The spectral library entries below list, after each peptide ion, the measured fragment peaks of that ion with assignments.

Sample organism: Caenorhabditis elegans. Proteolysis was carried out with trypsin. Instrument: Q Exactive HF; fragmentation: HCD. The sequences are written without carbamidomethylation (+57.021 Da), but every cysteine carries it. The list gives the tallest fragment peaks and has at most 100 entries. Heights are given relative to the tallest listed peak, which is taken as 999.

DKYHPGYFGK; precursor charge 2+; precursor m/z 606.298
<peaks>
- mz[84.081] = 376 <immonium K-NH3>
- mz[86.097] = 143
- mz[97.982] = 117
- mz[110.072] = 280 <immonium H>
- mz[120.081] = 133 <immonium F>
- mz[129.102] = 999 <y1-H2O>
- mz[130.086] = 127 <y1-NH3>
- mz[167.056] = 115
- mz[169.638] = 77
- mz[204.134] = 355 <y2>
- mz[205.141] = 81
- mz[226.119] = 112 <b2-H2O>
- mz[239.095] = 331
- mz[244.129] = 80 <b2>
- mz[351.203] = 158 <y3>
- mz[389.183] = 100 <b3-H2O>
- mz[394.202] = 88
- mz[544.253] = 152 <b4>
- mz[571.283] = 140 <y5>
- mz[668.341] = 666 <y6>
- mz[805.398] = 134 <y7>
</peaks>
Confidence in the match: 99%

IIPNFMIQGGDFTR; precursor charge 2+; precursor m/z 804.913
<peaks>
- mz[115.086] = 22
- mz[120.081] = 44 <immonium F>
- mz[130.066] = 17
- mz[147.113] = 11
- mz[159.092] = 22
- mz[167.081] = 114
- mz[175.119] = 96 <y1>
- mz[184.108] = 123 <PN-CO internal>
- mz[199.180] = 508 <a2>
- mz[212.103] = 999 <PN internal>
- mz[227.175] = 121 <b2>
- mz[228.702] = 19
- mz[229.129] = 14
- mz[234.124] = 40 <NF-CO internal>
- mz[242.150] = 17 <IQ internal>
- mz[245.131] = 13 <MI internal>
- mz[262.118] = 49 <NF internal>
- mz[276.167] = 43 <y2>
- mz[279.117] = 41 <FM internal>
- mz[314.150] = 40
- mz[316.162] = 14
- mz[331.175] = 56
- mz[333.194] = 17
- mz[341.161] = 18
- mz[342.145] = 20
- mz[359.171] = 764 <PNF internal>
- mz[383.173] = 18
- mz[392.203] = 13 <FMI internal>
- mz[393.159] = 46 <NFM internal>
- mz[397.186] = 141
- mz[404.230] = 13
- mz[414.212] = 49
- mz[421.156] = 14
- mz[423.234] = 188 <y3>
- mz[445.191] = 23
- mz[447.226] = 18 <y8++>
- mz[462.216] = 136
- mz[472.209] = 19
- mz[473.186] = 90
- mz[490.212] = 340 <PNFM internal>
- mz[506.244] = 12 <NFMI internal>
- mz[527.300] = 16
- mz[538.264] = 14 <y4>
- mz[575.300] = 65
- mz[586.266] = 39
- mz[595.284] = 78 <y5>
- mz[603.294] = 135 <PNFMI internal>
- mz[620.327] = 16
- mz[635.285] = 14
- mz[652.304] = 584 <y6>
- mz[683.320] = 68 <y12-NH3++>
- mz[691.829] = 386 <y12++>
- mz[731.355] = 49 <PNFMIQ internal>
- mz[748.366] = 14 <y13++>
- mz[762.360] = 71
- mz[763.336] = 165 <y7-NH3>
- mz[780.220] = 22
- mz[780.363] = 686 <y7>
- mz[858.404] = 23
- mz[893.446] = 679 <y8>
- mz[960.425] = 17
- mz[1021.481] = 41
- mz[1024.489] = 527 <y9>
- mz[1134.559] = 16
- mz[1171.555] = 451 <y10>
- mz[1268.554] = 14
- mz[1285.598] = 199 <y11>
- mz[1296.571] = 51
- mz[1365.645] = 16
- mz[1382.654] = 568 <y12>
</peaks>
Confidence in the match: 99%